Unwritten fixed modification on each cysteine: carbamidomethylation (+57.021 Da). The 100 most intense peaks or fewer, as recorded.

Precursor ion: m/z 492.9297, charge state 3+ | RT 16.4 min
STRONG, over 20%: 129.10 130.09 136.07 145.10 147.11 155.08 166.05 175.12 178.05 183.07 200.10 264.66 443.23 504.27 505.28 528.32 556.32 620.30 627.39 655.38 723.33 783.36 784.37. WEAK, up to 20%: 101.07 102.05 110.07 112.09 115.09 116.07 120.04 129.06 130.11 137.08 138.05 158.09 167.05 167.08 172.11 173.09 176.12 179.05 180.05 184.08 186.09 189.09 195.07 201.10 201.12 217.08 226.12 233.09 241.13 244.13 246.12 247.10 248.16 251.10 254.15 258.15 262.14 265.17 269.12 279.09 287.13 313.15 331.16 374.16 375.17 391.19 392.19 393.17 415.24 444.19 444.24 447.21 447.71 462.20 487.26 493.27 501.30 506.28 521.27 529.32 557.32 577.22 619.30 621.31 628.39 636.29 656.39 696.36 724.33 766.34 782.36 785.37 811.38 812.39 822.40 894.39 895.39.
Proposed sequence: TRQGLVVSDKMDK
Assignment confidence: very strong, 99%
Modified residues: none
Formula: C61H109N19O21S
Calculated monoisotopic mass: 1475.7766 Da
Error: -6.3 ppm
Explained intensity: 36%
Bonds covered: 10 of 12
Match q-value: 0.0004
Assignments:
mz,ion
101.07,imm. Q
112.09,imm. R-NH3
129.10,y1-H2O
130.09,y1-NH3
130.11,y1-H2O M+1
147.11,y1
241.13,b2-NH3
244.13,y2-H2O
258.15,b2
262.14,y2
313.15,internal-SDK-H2O
331.16,internal-SDK
375.17,y3-H2O
393.17,y3
415.24,a4
443.23,b4
444.24,b4 M+1
462.20,internal-SDKM
487.26,precursor-NH3^3
521.27,y4
528.32,a5
529.32,a5 M+1
556.32,b5
557.32,b5 M+1
627.39,a6
628.39,a6 M+1
636.29,y5
655.38,b6
656.39,b6 M+1
723.33,y6
724.33,y6 M+1
822.40,y7

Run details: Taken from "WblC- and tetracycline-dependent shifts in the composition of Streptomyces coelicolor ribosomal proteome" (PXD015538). Organism(s): Streptomyces coelicolor A3(2). Sample conditions: strain: A3(2); material: 70S ribosome fraction; genotype: wblC deletion mutant; treatment: tetracycline; dose: 0.25 µg/ml; time: 2 h. Digestion of the proteins employed trypsin. How were the spectra acquired? On Q Exactive, using HCD.